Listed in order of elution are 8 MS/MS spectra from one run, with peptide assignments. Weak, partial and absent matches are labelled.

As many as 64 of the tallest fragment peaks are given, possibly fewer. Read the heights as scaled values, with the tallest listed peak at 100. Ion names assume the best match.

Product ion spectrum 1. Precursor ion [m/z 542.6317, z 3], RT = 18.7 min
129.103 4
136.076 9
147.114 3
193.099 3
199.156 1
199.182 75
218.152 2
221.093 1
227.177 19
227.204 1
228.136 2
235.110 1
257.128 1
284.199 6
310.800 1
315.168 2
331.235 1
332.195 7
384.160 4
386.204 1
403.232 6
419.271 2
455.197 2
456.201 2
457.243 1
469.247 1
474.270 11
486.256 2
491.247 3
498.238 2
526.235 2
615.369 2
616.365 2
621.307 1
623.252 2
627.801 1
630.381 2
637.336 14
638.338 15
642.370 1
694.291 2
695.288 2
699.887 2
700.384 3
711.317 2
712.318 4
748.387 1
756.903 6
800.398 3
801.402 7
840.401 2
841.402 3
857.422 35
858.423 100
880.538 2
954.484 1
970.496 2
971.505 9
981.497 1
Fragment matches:
147.114  y1 +K
331.235  y3 +AI
630.381  y6 +AEV
880.538  y8 +HI
642.370  y12++
699.887  y13++ +D
756.903  y14++ +N
228.136  b2 +IN
129.103  y1-H2O
748.387  y14-NH3++
315.168  a3
700.384  y13++ 13C
Possible sequences:
1) INDSMGKHIAEVAIK: 0.90
Probable second peptide in the scan: LIGYYAANAK, 2+, precursor 542.30. Ions: y2 218.152, b2 227.177, b3 284.199, y3 332.195, y4 403.232, y5 474.270, y6 637.336, y7 800.398, y8 857.422

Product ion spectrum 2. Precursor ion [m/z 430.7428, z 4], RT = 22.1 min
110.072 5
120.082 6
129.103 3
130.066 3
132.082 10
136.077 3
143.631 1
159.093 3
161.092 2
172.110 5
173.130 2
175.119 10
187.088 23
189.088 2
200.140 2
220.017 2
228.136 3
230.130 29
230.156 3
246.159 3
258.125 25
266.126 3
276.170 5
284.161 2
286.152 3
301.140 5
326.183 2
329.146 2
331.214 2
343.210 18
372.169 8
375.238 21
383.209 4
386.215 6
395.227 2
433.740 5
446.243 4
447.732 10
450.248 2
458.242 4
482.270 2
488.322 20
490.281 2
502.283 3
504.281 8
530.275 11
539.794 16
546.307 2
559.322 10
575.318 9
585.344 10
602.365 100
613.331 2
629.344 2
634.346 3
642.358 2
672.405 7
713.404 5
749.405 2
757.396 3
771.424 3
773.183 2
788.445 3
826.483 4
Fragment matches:
175.119  y1 +R
246.159  y2 +A
343.210  y3 +P
172.110  y3++
458.242  y4 +D
642.358  y6 +AI
713.404  y7 +A
826.483  y8 +L
482.270  y9++ +H
546.307  y11++ +AG
286.152  b2 +RE
383.209  b3 +P
530.275  b4 +F
629.344  b5 +V
757.396  b7 +AG
447.732  b8++ +H
504.281  b9++ +L
539.794  b10++ +A
575.318  b11++ +A
326.183  y3-NH3
502.283  a4
228.136  int VAG
266.126  int AGH
110.072  H immonium
120.082  F immonium
Possible sequences:
1) REPFVAGHLAAIDPAR: 0.99

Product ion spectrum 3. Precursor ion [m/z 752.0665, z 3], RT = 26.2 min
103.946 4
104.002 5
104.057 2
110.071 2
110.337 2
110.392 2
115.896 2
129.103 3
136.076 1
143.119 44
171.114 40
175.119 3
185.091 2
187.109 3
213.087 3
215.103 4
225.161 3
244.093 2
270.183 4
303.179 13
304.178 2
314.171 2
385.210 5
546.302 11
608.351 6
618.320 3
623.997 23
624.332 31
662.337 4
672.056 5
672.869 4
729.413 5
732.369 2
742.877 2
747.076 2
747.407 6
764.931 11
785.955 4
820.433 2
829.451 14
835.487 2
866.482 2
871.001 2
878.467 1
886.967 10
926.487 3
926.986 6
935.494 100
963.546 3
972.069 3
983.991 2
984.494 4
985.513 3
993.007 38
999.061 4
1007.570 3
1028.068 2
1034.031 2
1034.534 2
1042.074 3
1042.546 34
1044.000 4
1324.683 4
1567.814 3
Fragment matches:
175.119  y1 +R
303.179  y3 +AG
546.302  y5 +KD
732.369  y7 +AD
608.351  y11++
672.869  y12++ +E
729.413  y13++ +L
764.931  y14++ +A
829.451  y15++ +E
886.967  y16++ +D
935.494  y17++ +P
993.007  y18++ +D
662.337  y18+++
1042.546  y19++ +V
171.114  b2 +AV
270.183  b3 +V
385.210  b4 +D
926.487  y17-H2O++
926.986  y17-NH3++
984.494  y18-NH3++
1034.031  y19-NH3++
143.119  a2
185.091  int DP-CO
187.109  int VD-CO
213.087  int DP
215.103  int VD
244.093  int DAG
314.171  int VVD
1034.534  y19-NH3++ 13C
Possible sequences:
1) AVVDPDEALEIRITADKDAGR: 0.99

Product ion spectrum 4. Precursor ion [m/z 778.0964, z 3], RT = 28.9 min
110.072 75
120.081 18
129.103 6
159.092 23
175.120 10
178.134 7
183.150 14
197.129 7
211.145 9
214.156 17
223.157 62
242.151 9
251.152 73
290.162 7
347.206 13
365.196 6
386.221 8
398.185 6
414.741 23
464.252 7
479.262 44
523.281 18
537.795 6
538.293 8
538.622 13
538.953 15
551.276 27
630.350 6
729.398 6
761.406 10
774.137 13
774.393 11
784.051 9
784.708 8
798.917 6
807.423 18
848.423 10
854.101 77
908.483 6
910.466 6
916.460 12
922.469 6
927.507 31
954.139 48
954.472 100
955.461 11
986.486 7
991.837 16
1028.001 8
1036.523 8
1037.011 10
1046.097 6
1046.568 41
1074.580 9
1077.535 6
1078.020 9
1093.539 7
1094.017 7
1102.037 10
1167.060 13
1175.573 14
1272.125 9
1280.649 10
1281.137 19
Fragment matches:
175.120  y1 +R
729.398  y7
365.196  y7++
927.507  y9 +PT
464.252  y9++
242.151  b2 +QL
1074.580  b10
537.795  b10++
910.466  y9-NH3
986.486  b9-NH3
214.156  a2
120.081  F immonium
538.293  b10++ 13C
Possible sequences:
1) QLPDRPPQAALAFPTALNGAQR: 0.60
2) something else: 0.40

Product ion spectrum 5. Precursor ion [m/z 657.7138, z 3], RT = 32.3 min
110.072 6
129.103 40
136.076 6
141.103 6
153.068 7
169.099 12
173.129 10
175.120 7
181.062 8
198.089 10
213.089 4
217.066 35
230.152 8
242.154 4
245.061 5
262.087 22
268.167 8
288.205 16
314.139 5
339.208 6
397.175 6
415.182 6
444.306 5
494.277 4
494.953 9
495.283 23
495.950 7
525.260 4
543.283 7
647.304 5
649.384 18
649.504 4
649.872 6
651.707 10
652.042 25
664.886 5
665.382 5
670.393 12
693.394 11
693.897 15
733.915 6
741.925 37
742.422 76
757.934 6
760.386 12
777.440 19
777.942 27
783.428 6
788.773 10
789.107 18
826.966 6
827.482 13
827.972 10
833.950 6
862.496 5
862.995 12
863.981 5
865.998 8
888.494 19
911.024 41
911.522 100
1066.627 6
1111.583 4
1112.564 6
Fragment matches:
175.120  y1 +R
288.205  y2 +L
647.304  y5 +EDD
760.386  y6 +I
888.494  y7 +K
494.277  y8++ +V
664.886  y11++ +LDI
757.934  y13++ +VS
242.154  b2 +QL
1066.627  b10-NH3
833.950  b15-NH3++
651.707  prec-H2O+++
652.042  prec-NH3+++
Possible sequences:
1) QLSKVSLDIVKIEDDLR: 0.90

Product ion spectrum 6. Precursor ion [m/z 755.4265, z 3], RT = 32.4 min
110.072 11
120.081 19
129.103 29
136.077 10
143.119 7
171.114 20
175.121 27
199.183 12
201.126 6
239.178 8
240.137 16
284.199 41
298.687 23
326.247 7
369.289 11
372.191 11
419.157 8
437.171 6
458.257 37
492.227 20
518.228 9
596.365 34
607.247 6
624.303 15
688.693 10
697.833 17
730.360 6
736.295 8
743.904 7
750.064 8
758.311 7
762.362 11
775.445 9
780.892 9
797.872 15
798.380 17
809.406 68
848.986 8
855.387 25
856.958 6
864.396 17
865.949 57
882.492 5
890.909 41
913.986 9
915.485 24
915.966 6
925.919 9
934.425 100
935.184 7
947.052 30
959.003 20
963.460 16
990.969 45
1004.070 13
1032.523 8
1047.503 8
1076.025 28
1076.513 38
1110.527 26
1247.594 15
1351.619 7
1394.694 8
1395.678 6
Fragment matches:
175.121  y1 +R
596.365  y5
298.687  y5++
775.445  y14++
848.986  y15++ +F
947.052  y17++ +PV
1004.070  y18++ +N
372.191  b3 +EKN
240.137  b2-H2O
120.081  F immonium
Possible sequences:
1) EKNPVFSQVLVQLADPPARR: 0.90
Probable second peptide in the scan: IGLLSADAEFHFVKEDMADR, 3+, precursor 755.38. Ions: b2 171.114, b3 284.199, y4 492.227, y6 736.295, y7 864.396, y8 963.460, y9 1110.527, y10 1247.594

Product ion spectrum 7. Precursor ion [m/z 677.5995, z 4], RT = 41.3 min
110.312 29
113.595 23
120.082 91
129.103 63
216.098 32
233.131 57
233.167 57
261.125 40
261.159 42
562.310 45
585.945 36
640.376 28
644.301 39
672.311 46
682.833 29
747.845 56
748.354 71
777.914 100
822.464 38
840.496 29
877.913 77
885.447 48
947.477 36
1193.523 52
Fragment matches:
1193.523  y10
747.845  y13++ +MVA
877.913  y15++ +PY
640.376  b6
840.496  b8 +LS
129.103  y1-H2O
822.464  b8-H2O
748.354  y13++ 13C
Possible sequences:
1) SVKPLDLSLPYMVADM[Oxidation]AQADWGRK: 0.35
2) SVKPLDLSLPYM[Oxidation]VADMAQADWGRK: 0.15
3) SVKPLDLSLPYMVADMAQADW[Oxidation]GRK: 0.05
4) something else: 0.45
The peaks do not settle the modification site.

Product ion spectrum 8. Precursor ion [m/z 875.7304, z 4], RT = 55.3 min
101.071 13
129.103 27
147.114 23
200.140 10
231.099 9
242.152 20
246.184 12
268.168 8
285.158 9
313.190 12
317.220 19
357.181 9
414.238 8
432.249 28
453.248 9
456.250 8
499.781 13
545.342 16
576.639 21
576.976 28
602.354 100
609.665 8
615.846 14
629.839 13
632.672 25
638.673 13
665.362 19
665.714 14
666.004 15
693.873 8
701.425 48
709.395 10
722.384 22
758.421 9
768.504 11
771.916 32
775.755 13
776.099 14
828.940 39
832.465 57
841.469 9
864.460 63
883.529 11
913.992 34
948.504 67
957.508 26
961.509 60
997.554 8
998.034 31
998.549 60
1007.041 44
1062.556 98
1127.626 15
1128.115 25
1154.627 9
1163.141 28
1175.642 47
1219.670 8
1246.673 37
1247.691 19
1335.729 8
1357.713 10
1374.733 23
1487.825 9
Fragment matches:
147.114  y1 +K
246.184  y2 +V
317.220  y3 +A
432.249  y4 +D
602.354  y6 +GL
701.425  y7 +V
832.465  y8 +M
961.509  y9 +E
1062.556  y10 +T
1175.642  y11 +L
1246.673  y12 +A
1374.733  y13 +Q
1487.825  y14 +L
200.140  b2 +AK
414.238  b4 +VD
768.504  b7 +KLL
883.529  b8 +D
998.549  b9 +D
499.781  b9++
629.839  b11++ +PY
665.362  b12++ +A
693.873  b13++ +G
722.384  b14++ +G
771.916  b15++ +V
828.940  b16++ +N
864.460  b17++ +A
576.639  b17+++
913.992  b18++ +V
609.665  b18+++
957.508  b19++ +S
638.673  b19+++
1007.041  b20++ +V
709.395  b21+++ +L
1127.626  b22++ +Q
1163.141  b23++ +A
775.755  b23+++
1219.670  b24++ +L
129.103  y1-H2O
1357.713  y13-NH3
948.504  b19-H2O++
998.034  b20-H2O++
1154.627  b23-NH3++
231.099  int TE
242.152  int LQ
285.158  int VNA
313.190  int LQA
357.181  int GLDA
101.071  Q immonium
576.976  b17+++ 13C
Possible sequences:
1) AKVDKLLDDPYAGGVNAVSVLQALTEMVGLDAVK: 0.99

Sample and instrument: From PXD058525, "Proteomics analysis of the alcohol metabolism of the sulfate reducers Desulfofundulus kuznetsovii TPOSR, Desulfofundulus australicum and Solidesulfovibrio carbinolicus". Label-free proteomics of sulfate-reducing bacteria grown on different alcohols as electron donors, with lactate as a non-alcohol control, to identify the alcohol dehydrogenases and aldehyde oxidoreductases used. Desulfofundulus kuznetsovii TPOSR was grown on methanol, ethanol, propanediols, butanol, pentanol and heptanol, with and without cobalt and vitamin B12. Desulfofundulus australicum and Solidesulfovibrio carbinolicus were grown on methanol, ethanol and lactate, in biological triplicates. The sample: material: cells; genotype: wild type; treatment: electron donor: ethanol; dose: 20 mM; medium: sulfate basal medium with cobalt and vitamin B12; time: mid-exponential phase. Protease: trypsin. Acquisition: HCD on Orbitrap Exploris 480.